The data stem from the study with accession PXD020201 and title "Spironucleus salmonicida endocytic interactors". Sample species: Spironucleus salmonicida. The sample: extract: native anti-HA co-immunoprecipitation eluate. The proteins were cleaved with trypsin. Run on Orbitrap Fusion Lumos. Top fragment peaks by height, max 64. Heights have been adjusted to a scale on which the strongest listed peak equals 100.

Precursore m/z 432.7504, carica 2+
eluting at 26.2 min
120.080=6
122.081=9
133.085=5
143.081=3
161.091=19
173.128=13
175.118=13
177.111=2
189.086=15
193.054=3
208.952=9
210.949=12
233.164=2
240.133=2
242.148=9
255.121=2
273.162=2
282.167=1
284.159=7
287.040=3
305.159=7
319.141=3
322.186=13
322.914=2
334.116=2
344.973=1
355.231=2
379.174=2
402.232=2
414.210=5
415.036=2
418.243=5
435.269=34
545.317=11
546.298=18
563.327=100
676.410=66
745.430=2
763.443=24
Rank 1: TSIQLFR 99%
Modified residues: none
Formula: C39H65N11O11
Precursor error: -0.3 ppm
Organism: Spironucleus salmonicida
Labelled peaks: F immonium 120.080, a2 161.091, y1 175.118, b2 189.086, internal IQ 242.148, y4^2+ 282.167, b3-18 284.159, y2-17 305.159, y2 322.186, internal IQL 355.231, y3-17 418.243, y3 435.269, y4-18 545.317, y4-17 546.298, y4 563.327, y5 676.410, y6-18 745.430, y6 763.443